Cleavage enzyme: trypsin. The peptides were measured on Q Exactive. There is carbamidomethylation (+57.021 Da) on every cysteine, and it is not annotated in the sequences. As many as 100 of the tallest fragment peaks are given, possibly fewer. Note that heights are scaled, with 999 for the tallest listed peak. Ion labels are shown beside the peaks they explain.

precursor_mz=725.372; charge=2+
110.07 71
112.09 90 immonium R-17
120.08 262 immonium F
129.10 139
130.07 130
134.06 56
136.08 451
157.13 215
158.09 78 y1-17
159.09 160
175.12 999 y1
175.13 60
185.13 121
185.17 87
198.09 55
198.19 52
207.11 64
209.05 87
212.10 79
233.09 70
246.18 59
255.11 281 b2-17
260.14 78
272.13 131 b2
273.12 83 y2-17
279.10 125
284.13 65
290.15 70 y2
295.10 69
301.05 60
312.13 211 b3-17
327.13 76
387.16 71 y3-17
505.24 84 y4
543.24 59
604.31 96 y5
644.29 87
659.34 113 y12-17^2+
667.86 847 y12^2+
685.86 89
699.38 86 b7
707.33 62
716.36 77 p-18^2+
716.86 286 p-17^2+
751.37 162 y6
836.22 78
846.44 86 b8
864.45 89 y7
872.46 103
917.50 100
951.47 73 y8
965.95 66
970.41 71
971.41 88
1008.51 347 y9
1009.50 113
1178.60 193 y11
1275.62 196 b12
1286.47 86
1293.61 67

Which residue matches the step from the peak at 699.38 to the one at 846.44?
Gap of 147.06 observed, consistent with residue mass 147.07 for phenylalanine (F).

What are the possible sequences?
DRGIGSLFVTNDR
Confidence: 99%
Other contenders: none in contention

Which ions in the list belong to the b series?
b2, b7, b8 and b12.

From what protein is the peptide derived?
CBS domain-containing protein (NITMOv2_1775, A0A0K2GB69), residues 32 to 44.

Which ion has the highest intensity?
The peak at m/z 175.12 is the ion y1, which here means the last residue (R), charge 1+.

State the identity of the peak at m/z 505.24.
The ion at m/z 505.24 is y4, corresponding to the last 4 residues (TNDR), charge 1+.